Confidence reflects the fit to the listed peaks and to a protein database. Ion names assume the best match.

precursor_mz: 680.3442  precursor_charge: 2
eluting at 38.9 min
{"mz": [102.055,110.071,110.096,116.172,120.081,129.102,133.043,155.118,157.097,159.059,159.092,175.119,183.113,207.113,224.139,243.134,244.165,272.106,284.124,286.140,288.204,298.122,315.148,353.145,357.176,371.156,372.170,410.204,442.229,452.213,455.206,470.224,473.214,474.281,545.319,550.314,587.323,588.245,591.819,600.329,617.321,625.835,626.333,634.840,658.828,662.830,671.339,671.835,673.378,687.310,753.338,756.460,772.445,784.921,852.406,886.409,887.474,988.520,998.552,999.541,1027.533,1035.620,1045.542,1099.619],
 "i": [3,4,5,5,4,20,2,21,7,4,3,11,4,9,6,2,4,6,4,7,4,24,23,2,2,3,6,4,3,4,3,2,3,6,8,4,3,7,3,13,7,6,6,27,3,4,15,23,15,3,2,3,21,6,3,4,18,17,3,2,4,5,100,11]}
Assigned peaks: 175.119 y1+ +R; 288.204 y2+ +I; 474.281 y3+ +W; 545.319 y4+ +A; 673.378 y5+ +Q; 772.445 y6+ +V; 887.474 y7+ +D; 988.520 y8+ +T; 1045.542 y9+ +G; 587.323 y10++ +K; 315.148 b2+ +[Delta:H(2)C(2)]-C[Carbamidomethyl]K; 372.170 b3+ +G; 473.214 b4+ +T; 588.245 b5+ +D; 687.310 b6+ +V; 886.409 b8+ +QA; 1027.533 y9-H2O+; 298.122 b2-NH3+; 455.206 b4-H2O+; 159.059 a1+; 671.339 precursor-H2O++; 671.835 precursor-NH3++; 133.043 imm. C(cam); 159.092 imm. W
Sequences that fit:
1. [Delta:H(2)C(2)]-C[Carbamidomethyl]KGTDVQAWIR [probable]
Mods: an acetaldehyde adduct on the N-terminus and carbamidomethylation on C1; Share of listed intensity explained: 58%; Bonds covered: 10 of 10; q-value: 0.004; Source protein: Lysozyme C (LYZ, P00698); Taxon: Gallus gallus; Observed mass: 1358.674 Da

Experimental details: enzyme=trypsin. Instrument = Orbitrap Exploris 480; fragmentation = HCD.